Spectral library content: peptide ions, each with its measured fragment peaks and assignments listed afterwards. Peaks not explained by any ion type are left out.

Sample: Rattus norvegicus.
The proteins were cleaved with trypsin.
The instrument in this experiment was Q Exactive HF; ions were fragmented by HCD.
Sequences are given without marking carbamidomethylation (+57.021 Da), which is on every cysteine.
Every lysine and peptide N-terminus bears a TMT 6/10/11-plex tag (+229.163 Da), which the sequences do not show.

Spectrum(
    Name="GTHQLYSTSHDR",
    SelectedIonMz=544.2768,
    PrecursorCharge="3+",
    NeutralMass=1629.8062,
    moz=[101.07, 110.07, 136.08, 175.12, 230.17, 263.15, 327.18, 383.72, 388.24, 497.31, 514.24, 525.30, 615.28, 653.36, 702.32, 848.36, 865.38, 978.47],
    int=[39.6, 31.2, 14.7, 45.4, 23.2, 8.9, 100.0, 22.4, 14.0, 10.9, 11.5, 72.6, 11.8, 13.6, 51.8, 6.6, 57.0, 25.9],
    ann=["immonium Q", "immonium H", "immonium Y", "y1", "intact tag", "b3²⁺", "b4²⁺", "b5²⁺", "b2", "a3", "y4", "b3", "y5", "b4", "y6", "y7-NH3", "y7", "y8"]
)
Probability: 99%